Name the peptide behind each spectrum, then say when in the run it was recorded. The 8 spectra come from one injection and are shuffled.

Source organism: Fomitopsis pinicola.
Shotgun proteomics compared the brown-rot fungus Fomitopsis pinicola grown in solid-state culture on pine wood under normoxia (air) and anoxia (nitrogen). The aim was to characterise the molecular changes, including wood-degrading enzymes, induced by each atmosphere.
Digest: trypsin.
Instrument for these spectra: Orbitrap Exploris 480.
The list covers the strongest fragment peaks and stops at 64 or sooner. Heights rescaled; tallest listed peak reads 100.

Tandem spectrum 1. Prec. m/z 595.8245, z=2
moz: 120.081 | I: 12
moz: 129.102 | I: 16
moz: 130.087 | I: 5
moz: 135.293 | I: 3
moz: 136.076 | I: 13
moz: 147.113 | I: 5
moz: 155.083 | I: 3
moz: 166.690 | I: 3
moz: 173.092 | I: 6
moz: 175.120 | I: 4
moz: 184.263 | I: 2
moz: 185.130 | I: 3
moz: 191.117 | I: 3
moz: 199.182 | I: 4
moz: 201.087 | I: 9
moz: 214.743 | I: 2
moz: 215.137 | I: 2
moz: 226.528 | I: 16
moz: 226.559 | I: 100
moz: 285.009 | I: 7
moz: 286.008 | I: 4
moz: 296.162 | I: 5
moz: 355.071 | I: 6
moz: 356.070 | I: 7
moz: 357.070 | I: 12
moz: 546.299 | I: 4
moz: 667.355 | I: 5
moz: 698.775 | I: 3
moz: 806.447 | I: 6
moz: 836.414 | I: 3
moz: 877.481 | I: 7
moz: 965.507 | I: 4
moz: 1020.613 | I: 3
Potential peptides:
1. EALAFLDVNAK (0.99)
Assigned peaks: {"147.113": "y1", "546.299": "y5", "806.447": "y7", "877.481": "y8", "201.087": "b2", "129.102": "y1-H2O", "130.087": "y1-NH3", "296.162": "b3-H2O", "173.092": "a2", "120.081": "Imm-F"}
RT (min): 70.0

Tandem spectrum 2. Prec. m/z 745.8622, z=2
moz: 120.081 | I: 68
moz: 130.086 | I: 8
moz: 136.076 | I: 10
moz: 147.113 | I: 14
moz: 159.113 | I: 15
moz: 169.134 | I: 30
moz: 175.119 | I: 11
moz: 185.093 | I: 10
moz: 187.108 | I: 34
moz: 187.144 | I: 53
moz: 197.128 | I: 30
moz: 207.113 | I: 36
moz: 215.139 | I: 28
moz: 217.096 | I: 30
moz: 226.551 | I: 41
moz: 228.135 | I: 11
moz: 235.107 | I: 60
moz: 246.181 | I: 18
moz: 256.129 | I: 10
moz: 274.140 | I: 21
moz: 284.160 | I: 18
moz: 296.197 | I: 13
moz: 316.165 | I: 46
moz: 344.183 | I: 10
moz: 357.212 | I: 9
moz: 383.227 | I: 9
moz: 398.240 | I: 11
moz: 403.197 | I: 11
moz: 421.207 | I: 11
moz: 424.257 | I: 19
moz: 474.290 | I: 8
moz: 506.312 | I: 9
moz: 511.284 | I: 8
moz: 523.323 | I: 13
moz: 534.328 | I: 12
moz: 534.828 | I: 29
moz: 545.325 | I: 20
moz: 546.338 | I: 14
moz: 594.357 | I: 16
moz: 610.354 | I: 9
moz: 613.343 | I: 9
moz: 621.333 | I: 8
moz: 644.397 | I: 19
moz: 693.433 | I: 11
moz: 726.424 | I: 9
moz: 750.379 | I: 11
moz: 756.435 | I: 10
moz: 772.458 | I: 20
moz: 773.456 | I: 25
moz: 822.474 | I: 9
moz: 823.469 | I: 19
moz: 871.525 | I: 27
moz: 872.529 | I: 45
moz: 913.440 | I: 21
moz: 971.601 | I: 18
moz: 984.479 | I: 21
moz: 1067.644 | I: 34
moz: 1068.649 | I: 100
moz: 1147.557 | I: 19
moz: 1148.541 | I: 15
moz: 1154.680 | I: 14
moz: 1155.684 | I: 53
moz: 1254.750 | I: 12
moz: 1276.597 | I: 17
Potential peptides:
1. TLEYAYEDFAIR (0.99)
Assigned peaks: {"175.119": "y1", "506.312": "y4", "621.333": "y5", "750.379": "y6", "913.440": "y7", "984.479": "y8", "1147.557": "y9", "1276.597": "y10", "215.139": "b2", "344.183": "b3", "197.128": "b2-H2O", "187.144": "a2", "120.081": "Imm-F", "136.076": "Imm-Y"}
RT (min): 74.7

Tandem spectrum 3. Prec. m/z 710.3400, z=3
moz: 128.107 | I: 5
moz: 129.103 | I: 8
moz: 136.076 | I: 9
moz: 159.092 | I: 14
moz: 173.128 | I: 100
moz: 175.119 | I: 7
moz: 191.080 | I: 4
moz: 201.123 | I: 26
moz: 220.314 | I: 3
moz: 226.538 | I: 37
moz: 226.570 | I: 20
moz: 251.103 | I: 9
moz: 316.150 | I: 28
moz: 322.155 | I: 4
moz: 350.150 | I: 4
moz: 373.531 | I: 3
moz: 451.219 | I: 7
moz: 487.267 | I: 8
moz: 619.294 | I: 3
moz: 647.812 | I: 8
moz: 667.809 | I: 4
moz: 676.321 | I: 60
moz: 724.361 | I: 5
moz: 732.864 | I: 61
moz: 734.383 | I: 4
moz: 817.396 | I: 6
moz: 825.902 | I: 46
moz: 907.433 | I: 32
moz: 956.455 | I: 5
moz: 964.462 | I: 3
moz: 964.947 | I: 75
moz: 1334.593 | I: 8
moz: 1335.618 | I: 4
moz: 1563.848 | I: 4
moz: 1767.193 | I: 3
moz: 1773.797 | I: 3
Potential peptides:
1. TVDYWLGGNTSERYPQSR (0.99)
Assigned peaks: {"175.119": "y1", "487.267": "y4", "619.294": "y10++", "647.812": "y11++", "676.321": "y12++", "732.864": "y13++", "825.902": "y14++", "907.433": "y15++", "964.947": "y16++", "201.123": "b2", "316.150": "b3", "667.809": "y12-NH3++", "817.396": "b7-H2O", "173.128": "a2", "322.155": "YW-CO internal", "350.150": "YW internal", "136.076": "Imm-Y", "159.092": "Imm-W"}
RT (min): 50.5

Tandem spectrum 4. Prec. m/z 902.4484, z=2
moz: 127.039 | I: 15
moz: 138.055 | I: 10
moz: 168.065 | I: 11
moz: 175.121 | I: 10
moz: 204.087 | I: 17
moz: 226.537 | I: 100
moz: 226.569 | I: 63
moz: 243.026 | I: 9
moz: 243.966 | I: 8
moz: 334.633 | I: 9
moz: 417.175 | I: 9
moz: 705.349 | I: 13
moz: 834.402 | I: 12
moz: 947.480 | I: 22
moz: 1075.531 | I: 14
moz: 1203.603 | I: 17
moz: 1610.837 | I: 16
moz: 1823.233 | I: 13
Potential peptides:
1. WTEALQQLEEQSSVR (0.99)
Assigned peaks: {"175.121": "y1", "705.349": "y6", "834.402": "y7", "947.480": "y8", "1075.531": "y9", "1203.603": "y10", "417.175": "b3"}
RT (min): 67.7

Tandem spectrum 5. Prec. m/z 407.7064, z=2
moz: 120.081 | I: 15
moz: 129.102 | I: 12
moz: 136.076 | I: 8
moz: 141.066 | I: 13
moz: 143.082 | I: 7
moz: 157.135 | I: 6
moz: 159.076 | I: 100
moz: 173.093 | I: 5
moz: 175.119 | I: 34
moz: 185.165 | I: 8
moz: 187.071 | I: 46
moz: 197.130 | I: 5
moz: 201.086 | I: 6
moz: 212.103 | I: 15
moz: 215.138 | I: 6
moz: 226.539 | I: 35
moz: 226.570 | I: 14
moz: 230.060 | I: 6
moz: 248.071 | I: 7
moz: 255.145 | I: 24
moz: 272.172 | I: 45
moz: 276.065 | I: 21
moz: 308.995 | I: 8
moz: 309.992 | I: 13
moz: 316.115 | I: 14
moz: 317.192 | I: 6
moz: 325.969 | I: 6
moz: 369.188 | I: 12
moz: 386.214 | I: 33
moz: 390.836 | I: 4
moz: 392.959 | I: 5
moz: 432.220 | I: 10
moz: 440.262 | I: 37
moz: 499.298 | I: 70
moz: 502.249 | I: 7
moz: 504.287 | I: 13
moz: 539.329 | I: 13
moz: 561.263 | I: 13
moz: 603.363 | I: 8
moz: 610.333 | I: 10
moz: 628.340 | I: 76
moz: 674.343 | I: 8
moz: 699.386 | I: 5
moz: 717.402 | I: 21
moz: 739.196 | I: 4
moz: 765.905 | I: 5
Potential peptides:
1. DAELNPR (0.99)
Assigned peaks: {"175.119": "y1", "272.172": "y2", "386.214": "y3", "499.298": "y4", "628.340": "y5", "187.071": "b2", "316.115": "b3", "255.145": "y2-NH3", "369.188": "y3-NH3", "610.333": "y5-H2O", "159.076": "a2", "173.093": "AE-CO internal", "201.086": "AE internal", "212.103": "NP internal"}
RT (min): 16.3

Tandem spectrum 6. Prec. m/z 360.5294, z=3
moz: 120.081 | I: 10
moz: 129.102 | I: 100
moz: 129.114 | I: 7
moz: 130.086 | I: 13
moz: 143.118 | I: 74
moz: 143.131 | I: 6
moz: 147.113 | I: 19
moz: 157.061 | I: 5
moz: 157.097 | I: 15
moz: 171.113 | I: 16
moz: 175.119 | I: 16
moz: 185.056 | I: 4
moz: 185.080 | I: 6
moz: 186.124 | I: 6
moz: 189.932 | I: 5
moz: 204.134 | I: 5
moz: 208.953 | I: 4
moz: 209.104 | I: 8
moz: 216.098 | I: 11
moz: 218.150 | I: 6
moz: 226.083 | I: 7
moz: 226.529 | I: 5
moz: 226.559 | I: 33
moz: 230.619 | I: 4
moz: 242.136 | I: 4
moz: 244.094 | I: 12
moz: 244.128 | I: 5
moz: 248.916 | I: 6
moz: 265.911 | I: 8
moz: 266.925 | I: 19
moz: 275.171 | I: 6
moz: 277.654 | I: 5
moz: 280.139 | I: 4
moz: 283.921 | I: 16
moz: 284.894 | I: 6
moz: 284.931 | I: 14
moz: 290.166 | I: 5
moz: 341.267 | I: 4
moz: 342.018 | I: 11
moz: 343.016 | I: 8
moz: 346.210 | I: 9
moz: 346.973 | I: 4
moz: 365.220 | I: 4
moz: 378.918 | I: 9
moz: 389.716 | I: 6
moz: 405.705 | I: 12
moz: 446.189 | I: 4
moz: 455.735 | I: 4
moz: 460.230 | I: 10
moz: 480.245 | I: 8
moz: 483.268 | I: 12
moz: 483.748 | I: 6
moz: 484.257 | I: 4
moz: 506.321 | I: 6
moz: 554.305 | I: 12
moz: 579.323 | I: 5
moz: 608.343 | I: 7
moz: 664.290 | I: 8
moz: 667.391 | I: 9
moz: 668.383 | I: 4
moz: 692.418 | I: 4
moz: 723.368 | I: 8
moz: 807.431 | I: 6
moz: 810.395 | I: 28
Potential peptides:
1. IGVSDKDFAK (0.99)
Assigned peaks: {"147.113": "y1", "218.150": "y2", "365.220": "y3", "480.245": "y4", "608.343": "y5", "723.368": "y6", "810.395": "y7", "405.705": "y7++", "483.748": "y9++", "171.113": "b2", "129.102": "y1-H2O", "130.086": "y1-NH3", "143.118": "a2", "244.128": "GVS internal", "446.189": "SDKD internal", "120.081": "Imm-F"}
RT (min): 23.7

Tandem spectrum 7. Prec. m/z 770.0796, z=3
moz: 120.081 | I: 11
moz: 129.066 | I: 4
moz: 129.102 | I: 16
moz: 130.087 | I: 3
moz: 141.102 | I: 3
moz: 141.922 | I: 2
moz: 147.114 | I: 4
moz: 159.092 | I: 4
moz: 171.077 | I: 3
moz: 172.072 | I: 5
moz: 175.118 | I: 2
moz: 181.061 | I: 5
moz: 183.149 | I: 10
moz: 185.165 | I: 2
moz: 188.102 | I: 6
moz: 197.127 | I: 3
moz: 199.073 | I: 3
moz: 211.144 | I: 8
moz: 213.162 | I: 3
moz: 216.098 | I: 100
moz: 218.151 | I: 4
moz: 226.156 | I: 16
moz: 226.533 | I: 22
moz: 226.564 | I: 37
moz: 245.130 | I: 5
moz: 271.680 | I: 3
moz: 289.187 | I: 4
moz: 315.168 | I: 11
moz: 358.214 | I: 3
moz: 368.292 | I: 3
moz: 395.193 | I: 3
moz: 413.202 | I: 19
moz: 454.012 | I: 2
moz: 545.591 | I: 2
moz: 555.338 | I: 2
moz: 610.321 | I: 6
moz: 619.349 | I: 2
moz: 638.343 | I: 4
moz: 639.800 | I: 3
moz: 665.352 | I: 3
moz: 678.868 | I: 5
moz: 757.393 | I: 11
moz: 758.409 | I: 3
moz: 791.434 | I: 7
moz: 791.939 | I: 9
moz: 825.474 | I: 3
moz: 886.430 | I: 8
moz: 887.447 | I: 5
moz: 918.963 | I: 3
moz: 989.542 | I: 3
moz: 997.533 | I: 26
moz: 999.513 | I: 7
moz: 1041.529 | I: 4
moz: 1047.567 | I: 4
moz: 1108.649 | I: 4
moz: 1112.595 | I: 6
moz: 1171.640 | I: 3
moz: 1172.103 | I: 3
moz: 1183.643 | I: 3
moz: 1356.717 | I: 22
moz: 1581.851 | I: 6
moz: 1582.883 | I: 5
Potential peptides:
1. TNVPLSDPKPFLLEFSSFAAK (0.99)
Assigned peaks: {"147.114": "y1", "218.151": "y2", "289.187": "y3", "610.321": "y6", "757.393": "y7", "886.430": "y8", "999.513": "y9", "1112.595": "y10", "1356.717": "y12", "678.868": "y12++", "1581.851": "y14", "791.434": "y14++", "997.533": "y18++", "216.098": "b2", "315.168": "b3", "129.102": "y1-H2O", "130.087": "y1-NH3", "199.073": "b2-NH3", "395.193": "b4-NH3", "188.102": "a2", "183.149": "PL-CO internal", "197.127": "VP internal", "211.144": "PL internal", "226.156": "PK internal", "245.130": "PF internal", "358.214": "PFL internal", "413.202": "PLSD internal", "120.081": "Imm-F", "791.939": "y14++ 13C"}
RT (min): 94.0

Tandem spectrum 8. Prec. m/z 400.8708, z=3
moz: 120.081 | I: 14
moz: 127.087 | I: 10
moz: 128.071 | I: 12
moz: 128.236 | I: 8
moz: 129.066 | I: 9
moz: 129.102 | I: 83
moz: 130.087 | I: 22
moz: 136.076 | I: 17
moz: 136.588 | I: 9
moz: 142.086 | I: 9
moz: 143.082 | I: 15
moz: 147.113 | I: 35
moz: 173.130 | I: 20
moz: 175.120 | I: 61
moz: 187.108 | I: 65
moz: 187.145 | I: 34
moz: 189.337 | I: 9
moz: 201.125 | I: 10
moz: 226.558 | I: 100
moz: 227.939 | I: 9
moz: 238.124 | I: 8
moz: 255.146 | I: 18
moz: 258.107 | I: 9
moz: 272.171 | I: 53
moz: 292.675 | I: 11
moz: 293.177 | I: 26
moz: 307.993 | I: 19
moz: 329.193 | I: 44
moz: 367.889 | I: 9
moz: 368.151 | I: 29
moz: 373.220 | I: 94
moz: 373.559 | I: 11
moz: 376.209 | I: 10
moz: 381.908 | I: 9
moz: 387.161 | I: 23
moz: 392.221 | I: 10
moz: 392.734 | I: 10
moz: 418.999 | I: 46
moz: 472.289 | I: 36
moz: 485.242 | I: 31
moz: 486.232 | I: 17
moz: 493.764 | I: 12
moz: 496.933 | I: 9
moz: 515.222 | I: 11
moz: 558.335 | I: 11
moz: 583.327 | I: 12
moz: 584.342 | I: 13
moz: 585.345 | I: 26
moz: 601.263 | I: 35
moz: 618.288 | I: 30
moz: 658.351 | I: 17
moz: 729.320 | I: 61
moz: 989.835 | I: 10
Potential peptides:
1. DVRDDQVTPR (0.99)
Assigned peaks: {"175.120": "y1", "272.171": "y2", "136.588": "y2++", "373.220": "y3", "472.289": "y4", "493.764": "y8++", "486.232": "b4", "601.263": "b5", "729.320": "b6", "255.146": "y2-NH3", "583.327": "y5-NH3", "485.242": "y8-NH3++", "187.108": "a2", "387.161": "RDD internal", "515.222": "RDDQ internal"}
RT (min): 15.4